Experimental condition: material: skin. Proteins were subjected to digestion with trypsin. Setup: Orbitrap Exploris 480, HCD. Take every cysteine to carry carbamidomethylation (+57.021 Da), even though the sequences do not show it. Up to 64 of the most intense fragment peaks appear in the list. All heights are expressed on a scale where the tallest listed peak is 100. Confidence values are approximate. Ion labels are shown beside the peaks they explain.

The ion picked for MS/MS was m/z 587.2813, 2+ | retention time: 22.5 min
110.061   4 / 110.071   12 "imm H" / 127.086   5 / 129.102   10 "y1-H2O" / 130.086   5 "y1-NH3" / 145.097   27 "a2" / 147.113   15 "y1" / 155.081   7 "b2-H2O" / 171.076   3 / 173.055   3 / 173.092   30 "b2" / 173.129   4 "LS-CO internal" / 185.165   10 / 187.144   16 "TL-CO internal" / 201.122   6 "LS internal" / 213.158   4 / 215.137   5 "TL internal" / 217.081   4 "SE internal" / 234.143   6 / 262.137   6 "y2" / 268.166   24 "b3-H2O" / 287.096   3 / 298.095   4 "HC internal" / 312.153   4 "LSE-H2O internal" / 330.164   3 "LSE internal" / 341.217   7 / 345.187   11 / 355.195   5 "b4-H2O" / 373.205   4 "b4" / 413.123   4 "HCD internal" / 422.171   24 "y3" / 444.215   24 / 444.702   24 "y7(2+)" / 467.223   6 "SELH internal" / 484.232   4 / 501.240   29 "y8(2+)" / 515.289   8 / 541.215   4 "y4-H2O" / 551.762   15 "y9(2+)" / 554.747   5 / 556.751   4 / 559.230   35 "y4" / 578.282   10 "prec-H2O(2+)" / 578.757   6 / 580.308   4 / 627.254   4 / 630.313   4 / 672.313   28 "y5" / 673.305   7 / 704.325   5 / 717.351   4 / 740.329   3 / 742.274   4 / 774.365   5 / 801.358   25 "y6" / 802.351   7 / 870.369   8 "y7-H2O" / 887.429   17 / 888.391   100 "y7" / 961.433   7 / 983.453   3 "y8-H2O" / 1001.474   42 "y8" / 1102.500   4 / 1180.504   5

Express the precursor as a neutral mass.
1172.548 Da = 2 × (m/z − 1.00728).

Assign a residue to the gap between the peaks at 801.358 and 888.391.
Between the peaks lies a gap of 87.033, matching serine (S), for which the residue mass is 87.032.

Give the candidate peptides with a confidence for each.
ATLSELHCDK
Certainty: secure

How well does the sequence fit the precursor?
Calculation gives m/z 587.2821, hence an error of -1.3 ppm.

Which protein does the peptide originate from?
Hemoglobin subunit beta (HBB, P68871), residues 87 to 96.

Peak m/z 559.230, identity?
The signal at m/z 559.230 corresponds to y4, namely the last 4 residues (HCDK), charge 1+.

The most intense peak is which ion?
Peak at m/z 888.391, assigned y7: the last 7 residues (SELHCDK), charge 1+.